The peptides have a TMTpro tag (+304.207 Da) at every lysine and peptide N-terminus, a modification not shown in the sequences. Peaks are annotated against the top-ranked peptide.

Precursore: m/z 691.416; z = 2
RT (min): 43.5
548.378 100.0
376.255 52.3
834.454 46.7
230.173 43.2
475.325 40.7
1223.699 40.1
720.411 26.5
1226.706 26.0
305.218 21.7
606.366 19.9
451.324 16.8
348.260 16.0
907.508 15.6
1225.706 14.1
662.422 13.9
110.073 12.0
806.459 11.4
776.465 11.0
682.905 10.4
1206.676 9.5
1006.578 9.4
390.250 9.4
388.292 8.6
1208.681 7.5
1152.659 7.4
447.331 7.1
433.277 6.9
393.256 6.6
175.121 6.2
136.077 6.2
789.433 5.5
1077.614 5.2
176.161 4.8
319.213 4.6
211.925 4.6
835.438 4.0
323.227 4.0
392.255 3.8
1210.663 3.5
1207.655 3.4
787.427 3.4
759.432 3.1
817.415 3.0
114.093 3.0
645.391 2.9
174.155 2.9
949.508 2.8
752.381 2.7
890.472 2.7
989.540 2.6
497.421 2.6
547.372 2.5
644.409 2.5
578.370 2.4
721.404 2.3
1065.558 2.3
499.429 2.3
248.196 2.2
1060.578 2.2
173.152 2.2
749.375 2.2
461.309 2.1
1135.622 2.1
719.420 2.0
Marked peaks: y2 548.38, b1 376.26, b5 834.45, b4 720.41, cleaved tag 305.22, b3 606.37, y1 451.32, a1 348.26, y3 662.42, a5 806.46, y4 776.47, precursor-NH3++ 682.91, y6 1006.58, y3-NH3 645.39, y3-H2O 644.41, a3 578.37
Sequence: AMVNNPK (0.55); alternatively AMNVNPK (0.20)
The peaks leave doubt about the order of one residue pair.

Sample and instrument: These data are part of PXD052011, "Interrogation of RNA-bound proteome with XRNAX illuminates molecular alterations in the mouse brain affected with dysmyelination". The material is from Mus musculus. Proteolytic enzyme: trypsin. Instrument = Q Exactive HF-X; fragmentation = HCD.